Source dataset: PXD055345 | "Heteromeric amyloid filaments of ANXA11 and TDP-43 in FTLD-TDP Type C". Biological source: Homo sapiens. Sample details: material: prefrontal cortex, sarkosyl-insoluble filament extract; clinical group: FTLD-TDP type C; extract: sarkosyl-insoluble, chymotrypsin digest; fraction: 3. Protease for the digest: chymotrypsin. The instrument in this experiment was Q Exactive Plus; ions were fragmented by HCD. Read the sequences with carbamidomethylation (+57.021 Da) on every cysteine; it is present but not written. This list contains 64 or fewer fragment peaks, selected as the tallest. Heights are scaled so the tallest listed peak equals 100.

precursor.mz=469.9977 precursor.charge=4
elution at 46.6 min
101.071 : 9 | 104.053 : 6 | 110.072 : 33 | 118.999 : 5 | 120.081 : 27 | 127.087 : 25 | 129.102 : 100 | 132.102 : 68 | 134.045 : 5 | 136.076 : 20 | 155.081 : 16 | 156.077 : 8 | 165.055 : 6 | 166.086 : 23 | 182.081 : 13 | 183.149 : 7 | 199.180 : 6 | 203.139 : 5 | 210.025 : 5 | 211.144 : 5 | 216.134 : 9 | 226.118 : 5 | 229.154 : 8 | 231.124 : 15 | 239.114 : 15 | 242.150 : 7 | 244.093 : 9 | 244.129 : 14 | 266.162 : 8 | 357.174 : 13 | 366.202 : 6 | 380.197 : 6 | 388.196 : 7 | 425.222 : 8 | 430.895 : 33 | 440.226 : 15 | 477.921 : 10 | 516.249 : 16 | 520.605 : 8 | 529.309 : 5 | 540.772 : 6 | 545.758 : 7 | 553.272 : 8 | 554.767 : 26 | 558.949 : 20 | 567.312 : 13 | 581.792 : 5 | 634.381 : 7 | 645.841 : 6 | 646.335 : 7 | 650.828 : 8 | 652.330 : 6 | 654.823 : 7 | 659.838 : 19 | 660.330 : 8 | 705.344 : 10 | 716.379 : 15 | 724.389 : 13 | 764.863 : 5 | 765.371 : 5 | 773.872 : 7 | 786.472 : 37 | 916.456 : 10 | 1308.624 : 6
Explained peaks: y1 (132.102) | imm. H (110.072) | b10++ (554.767) | b15+++ (558.949) | b12++ (659.838) | b13++ (716.379) | b12+++ (440.226) | int. PLLQD (567.312) | int. LQD (357.174) | b13+++ (477.921) | imm. Q (101.071) | b14+++ (520.605) | b12-H2O++ (650.828) | b2 (266.162) | b10-H2O++ (545.758) | b7++ (380.197) | y2 (203.139)
Top candidate: KHTPASHPDHPLLQDAL
Confidence: near certain
Mods: none | Backbone bonds with an ion: 8 of 16 | From protein: Breakpoint cluster region protein (BCR, P11274) | Protein's organism: Homo sapiens | Precursor neutral mass: 1875.962 Da | Residues the ladder does not order: K1-H2, T3-H7, P8-H10, P11-L12